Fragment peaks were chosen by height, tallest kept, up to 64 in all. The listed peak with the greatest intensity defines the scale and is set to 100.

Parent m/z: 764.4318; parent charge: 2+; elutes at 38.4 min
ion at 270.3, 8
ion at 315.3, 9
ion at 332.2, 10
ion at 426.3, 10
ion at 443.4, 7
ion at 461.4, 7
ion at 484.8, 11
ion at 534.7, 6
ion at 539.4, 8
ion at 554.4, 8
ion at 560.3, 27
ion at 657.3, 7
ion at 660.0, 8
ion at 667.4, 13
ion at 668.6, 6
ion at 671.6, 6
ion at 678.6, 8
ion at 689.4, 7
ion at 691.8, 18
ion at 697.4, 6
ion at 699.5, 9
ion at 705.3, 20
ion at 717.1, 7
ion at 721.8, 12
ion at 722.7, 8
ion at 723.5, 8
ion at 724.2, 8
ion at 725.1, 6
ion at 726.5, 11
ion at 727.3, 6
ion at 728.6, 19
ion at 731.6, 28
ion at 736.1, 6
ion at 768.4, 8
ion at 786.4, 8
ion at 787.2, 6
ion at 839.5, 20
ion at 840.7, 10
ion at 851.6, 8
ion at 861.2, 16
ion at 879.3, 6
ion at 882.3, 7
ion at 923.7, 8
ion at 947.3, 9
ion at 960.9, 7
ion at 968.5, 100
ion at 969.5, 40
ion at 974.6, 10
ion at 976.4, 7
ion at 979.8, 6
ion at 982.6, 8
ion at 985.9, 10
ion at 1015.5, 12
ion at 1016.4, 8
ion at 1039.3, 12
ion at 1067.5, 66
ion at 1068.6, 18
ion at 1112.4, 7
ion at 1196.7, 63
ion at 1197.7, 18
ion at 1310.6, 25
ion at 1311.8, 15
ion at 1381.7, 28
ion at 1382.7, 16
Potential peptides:
- [+57.0215]-VIQRLTAEVENAK, moderate
Identified fragments: b8 at 968.5, b9 at 1067.5, b10 at 1196.7, b8 13C at 969.5, b12 at 1381.7, y5 at 560.3, b11 at 1310.6, b7 at 839.5, b9 13C at 1068.6, b10 13C at 1197.7, b12 13C at 1382.7, b11 13C at 1311.8, b5 at 667.4, b8^2+ at 484.8, y3 at 332.2, b7 13C at 840.7, y9 at 974.6, b2 at 270.3, b4 at 554.4, b6 at 768.4, y4 at 461.4, y6 at 689.4, b5 13C at 668.6

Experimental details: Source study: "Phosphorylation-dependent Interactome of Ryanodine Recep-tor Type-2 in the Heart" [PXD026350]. Derived from Mus musculus. Sample conditions: material: heart ventricle lysate. Protease for the digest: trypsin. Note that the data were acquired on LTQ Orbitrap Discovery with CID fragmentation. Expect fragment mass errors of up to 0.5 m/z.